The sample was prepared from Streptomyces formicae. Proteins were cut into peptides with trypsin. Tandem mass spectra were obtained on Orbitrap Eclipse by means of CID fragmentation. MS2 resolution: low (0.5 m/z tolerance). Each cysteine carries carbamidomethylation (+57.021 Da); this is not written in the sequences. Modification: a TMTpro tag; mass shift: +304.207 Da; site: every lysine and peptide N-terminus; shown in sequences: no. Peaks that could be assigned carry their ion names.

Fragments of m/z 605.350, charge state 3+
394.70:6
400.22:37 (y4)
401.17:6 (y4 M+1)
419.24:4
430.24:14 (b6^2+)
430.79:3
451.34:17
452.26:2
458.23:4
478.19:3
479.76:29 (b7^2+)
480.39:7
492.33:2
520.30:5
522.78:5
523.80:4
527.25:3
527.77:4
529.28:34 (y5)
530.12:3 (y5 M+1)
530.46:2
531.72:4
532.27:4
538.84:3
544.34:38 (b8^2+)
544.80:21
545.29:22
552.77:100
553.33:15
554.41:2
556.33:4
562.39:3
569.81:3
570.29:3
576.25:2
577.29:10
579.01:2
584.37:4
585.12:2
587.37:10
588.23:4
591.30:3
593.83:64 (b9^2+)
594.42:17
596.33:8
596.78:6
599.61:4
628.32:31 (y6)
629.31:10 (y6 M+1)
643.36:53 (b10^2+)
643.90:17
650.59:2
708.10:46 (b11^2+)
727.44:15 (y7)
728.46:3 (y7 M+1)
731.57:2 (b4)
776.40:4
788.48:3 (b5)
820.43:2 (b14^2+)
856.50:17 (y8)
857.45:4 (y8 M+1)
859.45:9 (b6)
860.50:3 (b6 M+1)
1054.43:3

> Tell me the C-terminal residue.
Arginine (R).

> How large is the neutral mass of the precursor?
1813.028 Da [(m/z − 1.00728) × 3].

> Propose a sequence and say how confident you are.
1. ALELGAVEVVEPGAR, very strong

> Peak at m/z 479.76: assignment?
m/z 479.76 is b7^2+: the first 7 residues (ALELGAV), charge 2+.